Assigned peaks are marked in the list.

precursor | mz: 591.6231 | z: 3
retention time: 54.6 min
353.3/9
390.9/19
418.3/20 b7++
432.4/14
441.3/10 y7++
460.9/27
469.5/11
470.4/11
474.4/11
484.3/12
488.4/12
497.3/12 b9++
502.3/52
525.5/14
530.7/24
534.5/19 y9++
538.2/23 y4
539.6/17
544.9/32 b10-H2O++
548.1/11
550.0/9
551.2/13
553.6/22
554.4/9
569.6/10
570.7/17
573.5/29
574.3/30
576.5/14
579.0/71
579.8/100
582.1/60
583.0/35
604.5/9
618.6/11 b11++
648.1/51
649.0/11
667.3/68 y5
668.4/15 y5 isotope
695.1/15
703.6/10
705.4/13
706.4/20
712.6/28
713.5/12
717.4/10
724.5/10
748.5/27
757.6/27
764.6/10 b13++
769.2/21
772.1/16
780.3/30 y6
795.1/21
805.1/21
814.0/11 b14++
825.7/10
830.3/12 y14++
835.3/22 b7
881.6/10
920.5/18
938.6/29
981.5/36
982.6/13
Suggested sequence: LKEDGYEGTIEEYVK, 0.99
Modifications: none; Calculated mass: 1771.8516 Da; Error: -2.3 ppm; Share of listed intensity explained: 21%; Bond coverage: 9 of 14; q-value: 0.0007; Organism: Butyrivibrio fibrisolvens

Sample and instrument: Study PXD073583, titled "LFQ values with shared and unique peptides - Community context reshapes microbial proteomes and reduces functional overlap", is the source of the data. Cell pellets sonicated, proteins separated by SDS-PAGE with in-gel digestion, or S-Trap plus basic pH reversed-phase fractionation for pairwise pellets; supernatants enriched with StrataClean beads then gel. C18 nanoLC, CID data-dependent MS/MS on LTQ Orbitrap, Velos Pro or Elite. Cleavage enzyme: trypsin. Fragment ions were generated by CID. Low-resolution MS/MS; allow 0.5 m/z on fragment masses.